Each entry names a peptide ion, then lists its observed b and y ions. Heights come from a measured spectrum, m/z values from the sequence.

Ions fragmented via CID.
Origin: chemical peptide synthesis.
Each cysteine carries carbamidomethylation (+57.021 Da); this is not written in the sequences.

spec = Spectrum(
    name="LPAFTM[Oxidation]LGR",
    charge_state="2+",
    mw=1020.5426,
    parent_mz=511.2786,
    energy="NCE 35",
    productMz=[175.119,211.144,232.140,282.181,297.157,345.224,370.692,406.210,429.250,454.737,492.260,530.297,593.308,677.333,740.376,790.417,811.413,847.438,908.466],
    h=[6,57,15,38,8,28,9,14,41,1000,39,9,156,15,150,8,276,5,50],
    assignment=["y1","b2","y2","b3","y5^2","y3","y6^2","y7^2","b4","y8^2","y4","b5","y5","b6","y6","b7","y7","b8","y8"]
)

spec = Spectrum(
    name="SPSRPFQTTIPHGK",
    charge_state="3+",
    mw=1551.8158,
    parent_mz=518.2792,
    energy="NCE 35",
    productMz=[147.113,171.100,185.092,204.134,219.627,263.143,272.124,276.169,326.692,336.677,341.193,377.216,400.706,428.225,438.246,441.246,451.230,501.754,525.278,551.330,558.296,563.306,606.822,641.357,652.378,672.346,684.873,703.862,733.399,753.425,800.405,881.484,901.453,1002.500,1028.552,1115.584,1125.605,1212.637],
    h=[2,5,94,46,11,5,7,12,25,46,47,107,391,113,737,26,285,235,3,223,164,61,7,83,328,88,1000,76,95,429,105,13,31,42,8,19,2,1],
    assignment=["y1","y3^2","b2","y2","y4^2","b5^2","b3","y5^2","y6^2","b6^2","y3","y7^2","b7^2","b4","y4","y8^2","b8^2","b9^2","b5","y5","b10^2","y10^2","b11^2","y11^2","y6","b6","y12^2","b13^2","y13^2","y7","b7","y8","b8","b9","y9","b10","y10","b11"]
)

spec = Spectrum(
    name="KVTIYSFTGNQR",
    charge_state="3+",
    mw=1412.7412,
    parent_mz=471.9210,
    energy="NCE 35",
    productMz=[152.092,165.113,175.119,209.114,221.655,228.171,237.625,288.148,303.178,303.186,329.218,346.703,361.683,405.199,417.220,420.237,442.302,474.242,486.730,499.271,543.272,556.293,575.290,605.366,620.322,643.330,692.398,722.358,809.390,839.466,940.514,972.453,997.535],
    h=[5,1,89,10,1,52,75,651,170,170,73,168,379,230,320,286,265,39,76,131,23,71,1000,327,70,48,370,85,46,371,38,2,7],
    assignment=["y2^2","b3^2","y1","y3^2","b4^2","b2","y4^2","y5^2","y2","b5^2","b3","b6^2","y6^2","y7^2","y3","b7^2","b4","y4","y8^2","b9^2","y9^2","b10^2","y5","b5","b11^2","y11^2","b6","y6","y7","b7","b8","y8","b9"]
)